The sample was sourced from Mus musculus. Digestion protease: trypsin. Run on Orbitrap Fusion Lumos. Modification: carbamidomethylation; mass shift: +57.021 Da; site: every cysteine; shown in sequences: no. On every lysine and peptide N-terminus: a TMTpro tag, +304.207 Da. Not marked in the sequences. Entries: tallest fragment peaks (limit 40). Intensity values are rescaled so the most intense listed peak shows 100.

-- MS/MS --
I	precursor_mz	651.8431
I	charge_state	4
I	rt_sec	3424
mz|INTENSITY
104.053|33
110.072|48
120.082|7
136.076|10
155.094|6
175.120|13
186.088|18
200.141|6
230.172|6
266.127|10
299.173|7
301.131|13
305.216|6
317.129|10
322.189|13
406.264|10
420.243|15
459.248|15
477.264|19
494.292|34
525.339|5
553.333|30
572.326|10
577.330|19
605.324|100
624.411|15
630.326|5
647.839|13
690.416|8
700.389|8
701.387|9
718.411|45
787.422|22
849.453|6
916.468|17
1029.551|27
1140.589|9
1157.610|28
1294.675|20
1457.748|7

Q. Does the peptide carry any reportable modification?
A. No, there is none to report.

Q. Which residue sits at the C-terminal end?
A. Arginine, i.e. R.

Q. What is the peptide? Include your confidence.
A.
1. DGQLMANLYHQLESQLHFR - 0.99

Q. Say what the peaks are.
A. y1 = 175.120; y2 = 322.189; y3 = 459.248; y4 = 572.326; y5 = 700.389; y6 = 787.422; y7 = 916.468; y8 = 1029.551; y9 = 1157.610; y10 = 1294.675; y10 2+ = 647.839; y11 = 1457.748; b1 = 420.243; b2 = 477.264; b3 = 605.324; b4 = 718.411; b5 = 849.453; y9-NH3 = 1140.589; b4-NH3 = 701.387; a3 = 577.330; a4 = 690.416; int GQ = 186.088; int HQ = 266.127; int GQL = 299.173; int YH = 301.131; int MAN = 317.129; Imm-M = 104.053; Imm-H = 110.072; Imm-F = 120.082; Imm-Y = 136.076; whole tag = 305.216

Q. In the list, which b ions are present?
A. b1, b2, b3, b4 and b5.

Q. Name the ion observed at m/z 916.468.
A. m/z 916.468 is labelled y7, which refers to the last 7 residues (ESQLHFR), charge 1+.